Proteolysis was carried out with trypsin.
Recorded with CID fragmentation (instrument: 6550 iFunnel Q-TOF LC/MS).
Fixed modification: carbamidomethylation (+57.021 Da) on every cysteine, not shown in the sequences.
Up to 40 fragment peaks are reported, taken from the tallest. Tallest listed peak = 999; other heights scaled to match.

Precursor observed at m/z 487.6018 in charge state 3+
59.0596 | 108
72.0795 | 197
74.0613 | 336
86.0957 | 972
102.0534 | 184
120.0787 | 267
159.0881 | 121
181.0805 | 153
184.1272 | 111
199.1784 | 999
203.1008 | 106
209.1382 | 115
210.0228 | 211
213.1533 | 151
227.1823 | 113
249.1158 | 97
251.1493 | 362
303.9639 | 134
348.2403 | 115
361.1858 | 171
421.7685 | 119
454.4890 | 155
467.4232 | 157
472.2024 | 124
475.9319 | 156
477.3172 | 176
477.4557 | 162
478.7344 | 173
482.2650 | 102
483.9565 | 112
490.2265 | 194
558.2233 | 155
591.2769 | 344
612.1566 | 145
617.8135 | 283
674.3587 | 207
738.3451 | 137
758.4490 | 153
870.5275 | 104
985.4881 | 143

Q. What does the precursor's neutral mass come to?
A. 1459.784 Da, i.e. (m/z − 1.00728) × 3.

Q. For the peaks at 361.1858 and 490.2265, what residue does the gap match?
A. The peaks are 129.0407 apart, matching glutamate (E) with residue mass 129.0426.

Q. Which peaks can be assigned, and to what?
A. Imm-V (72.0795), Imm-T (74.0613), Imm-L/I (86.0957), Imm-F (120.0787), a2 (199.1784), int. LH (251.1493), y3 (361.1858), b4 (477.3172), y4 (490.2265), y5 (591.2769), y10++ (617.8135), y11++ (674.3587), y6 (738.3451), b7 (870.5275)

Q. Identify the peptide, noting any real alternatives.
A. ILLHVFFTEEGR
Posterior probability: 99%

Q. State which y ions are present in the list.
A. y3, y4, y5, y6, y10 and y11.

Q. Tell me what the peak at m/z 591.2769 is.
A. Ion: y5. m/z: 591.2769. Corresponds to the last 5 residues (TEEGR), charge 1+.